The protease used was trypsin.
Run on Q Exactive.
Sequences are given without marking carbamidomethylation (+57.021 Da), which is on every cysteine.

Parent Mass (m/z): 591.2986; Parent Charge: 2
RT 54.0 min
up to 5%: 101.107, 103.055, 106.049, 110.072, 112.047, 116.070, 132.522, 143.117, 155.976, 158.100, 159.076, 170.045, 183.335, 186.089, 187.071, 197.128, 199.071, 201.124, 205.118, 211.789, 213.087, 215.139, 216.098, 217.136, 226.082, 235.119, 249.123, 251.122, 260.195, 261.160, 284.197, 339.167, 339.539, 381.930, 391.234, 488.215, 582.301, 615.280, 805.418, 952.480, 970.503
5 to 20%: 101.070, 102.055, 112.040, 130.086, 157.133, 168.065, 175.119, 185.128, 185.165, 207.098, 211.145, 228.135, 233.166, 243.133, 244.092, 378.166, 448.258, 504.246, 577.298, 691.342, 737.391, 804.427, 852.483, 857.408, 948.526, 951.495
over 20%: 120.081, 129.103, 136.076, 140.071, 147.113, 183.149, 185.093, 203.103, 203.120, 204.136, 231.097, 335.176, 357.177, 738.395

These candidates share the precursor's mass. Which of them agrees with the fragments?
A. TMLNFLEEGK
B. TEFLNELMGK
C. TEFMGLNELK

B, which is TEFLNELMGK. Matching b and y ions: 2 for A, 10 for B and 6 for C.

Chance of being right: 99%
Fragment annotation: imm. K at 101.11; imm. E at 102.06; imm. F at 120.08; y1-H2O at 129.10; y1-NH3 at 130.09; y1 at 147.11; a2 at 203.10; y2 at 204.14; b2-H2O at 213.09; int. EL-CO at 215.14; int. NE-CO at 216.10; int. NE-H2O at 226.08; int. LN at 228.14; b2 at 231.10; int. FL-CO at 233.17; int. EL at 243.13; int. NE at 244.09; int. FL at 261.16; y3 at 335.18; int. LNE-H2O at 339.17; int. LNE at 357.18; b3 at 378.17; y4 at 448.26; int. NELM at 488.22; int. EFLN at 504.25; y5 at 577.30; y6 at 691.34; y7 at 804.43; y8 at 951.50